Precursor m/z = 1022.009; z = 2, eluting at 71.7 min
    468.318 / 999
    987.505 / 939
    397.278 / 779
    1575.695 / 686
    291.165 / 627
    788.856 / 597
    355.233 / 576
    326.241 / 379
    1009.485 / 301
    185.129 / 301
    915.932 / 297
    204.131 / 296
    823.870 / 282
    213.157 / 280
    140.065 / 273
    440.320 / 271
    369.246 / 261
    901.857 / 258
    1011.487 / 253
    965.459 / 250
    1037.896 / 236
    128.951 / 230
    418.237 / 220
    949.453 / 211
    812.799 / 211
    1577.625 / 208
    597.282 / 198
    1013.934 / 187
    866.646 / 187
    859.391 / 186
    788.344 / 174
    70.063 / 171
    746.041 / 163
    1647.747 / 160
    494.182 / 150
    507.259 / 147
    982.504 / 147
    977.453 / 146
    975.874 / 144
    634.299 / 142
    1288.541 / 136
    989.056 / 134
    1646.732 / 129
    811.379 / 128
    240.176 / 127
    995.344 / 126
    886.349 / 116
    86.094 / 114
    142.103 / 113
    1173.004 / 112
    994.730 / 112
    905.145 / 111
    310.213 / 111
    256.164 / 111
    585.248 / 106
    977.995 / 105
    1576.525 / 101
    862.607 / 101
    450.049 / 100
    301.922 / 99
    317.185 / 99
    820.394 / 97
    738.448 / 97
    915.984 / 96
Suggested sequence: LVLAAPEDGDIESVEDVSGK
Match confidence: near certain, 99%
Next best: -
PTMs: none
Monoisotopic mass: 2042.0055 Da
Cleavages seen: 10 of 19
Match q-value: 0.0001
Protein: ATP phosphoribosyltransferase (hisG, I3R0Z4)
Protein positions: 92-111
Organism: Haloferax mediterranei
Peak assignments: 204.131 y2, 291.165 y3, 634.299 y6, 820.394 y8, 949.453 y9, 1575.695 y15, 788.344 y15++, 1646.732 y16, 823.870 y16++, 859.391 y17++, 915.932 y18++, 965.459 y19++, 213.157 b2, 326.241 b3, 397.278 b4, 468.318 b5, 440.320 a5, 185.129 internal LA, 256.164 internal LAA, 355.233 internal VLAA, 70.063 imm P, 86.094 imm L/I, 1647.747 y16 13C

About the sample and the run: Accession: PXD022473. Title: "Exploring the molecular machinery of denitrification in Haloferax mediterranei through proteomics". Species of origin: Haloferax mediterranei ATCC 33500. Experimental condition: strain: R-4 (ATCC 33500); material: membrane fraction (detergent micelles); genotype: wild type; treatment: anaerobic with 50 mM nitrate (denitrifying); time: 6 days anaerobic incubation; medium: 20% salt water with 0.5% yeast extract; extract: Triton X-100 solubilised membrane proteins; method: reversed-phase peptide LC, positive ESI QTOF, Auto MS/MS. Proteins were cut into peptides with trypsin. The peptide ions were fragmented by CID.